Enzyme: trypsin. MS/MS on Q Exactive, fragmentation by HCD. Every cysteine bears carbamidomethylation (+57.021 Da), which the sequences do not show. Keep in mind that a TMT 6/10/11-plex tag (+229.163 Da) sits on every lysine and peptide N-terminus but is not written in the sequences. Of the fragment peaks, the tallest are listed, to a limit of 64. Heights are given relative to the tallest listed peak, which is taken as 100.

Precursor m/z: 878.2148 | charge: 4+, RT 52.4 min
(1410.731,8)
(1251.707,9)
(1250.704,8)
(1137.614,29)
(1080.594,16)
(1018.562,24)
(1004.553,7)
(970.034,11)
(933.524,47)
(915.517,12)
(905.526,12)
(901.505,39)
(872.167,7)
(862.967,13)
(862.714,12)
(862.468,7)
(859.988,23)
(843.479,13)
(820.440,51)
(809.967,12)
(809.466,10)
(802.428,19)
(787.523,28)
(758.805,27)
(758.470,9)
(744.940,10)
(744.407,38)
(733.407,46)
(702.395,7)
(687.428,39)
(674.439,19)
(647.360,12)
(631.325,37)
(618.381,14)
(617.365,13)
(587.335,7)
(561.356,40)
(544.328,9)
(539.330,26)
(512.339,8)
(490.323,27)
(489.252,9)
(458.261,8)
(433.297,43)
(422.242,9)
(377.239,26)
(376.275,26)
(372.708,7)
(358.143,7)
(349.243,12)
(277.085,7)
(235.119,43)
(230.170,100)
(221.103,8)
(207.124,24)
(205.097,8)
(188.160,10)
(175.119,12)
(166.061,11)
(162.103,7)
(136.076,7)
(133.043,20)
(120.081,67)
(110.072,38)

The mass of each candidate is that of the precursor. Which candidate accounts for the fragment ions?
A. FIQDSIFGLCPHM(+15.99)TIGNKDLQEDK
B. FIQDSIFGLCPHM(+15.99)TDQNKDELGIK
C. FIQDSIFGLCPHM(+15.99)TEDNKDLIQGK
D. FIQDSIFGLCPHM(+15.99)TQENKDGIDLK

C
Matches (b and y ions) = 13 for A, 13 for B, 19 for C and 13 for D.

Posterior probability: 0.99
What each peak is: 110.072 -> H immonium, 120.081 -> F immonium, 133.043 -> C(cam) immonium, 205.097 -> internal FG, 207.124 -> internal PH-CO, 230.170 -> whole tag, 235.119 -> internal PH, 349.243 -> a1+, 376.275 -> y1+, 377.239 -> b1+, 433.297 -> y2+, 490.323 -> b2+, 544.328 -> y3-NH3+, 561.356 -> y3+, 587.335 -> internal DNK, 618.381 -> b3+, 674.439 -> y4+, 687.428 -> y8++, 733.407 -> b4+, 744.940 -> y9++, 787.523 -> y5+, 802.428 -> b5-H2O+, 809.466 -> y10++, 809.967 -> y10++ iso1, 820.440 -> b5+, 859.988 -> y11++, 905.526 -> a6+, 915.517 -> b6-H2O+, 933.524 -> b6+, 1080.594 -> b7+, 1137.614 -> b8+, 1250.704 -> b9+, 1251.707 -> b9+ iso1, 1410.731 -> b10+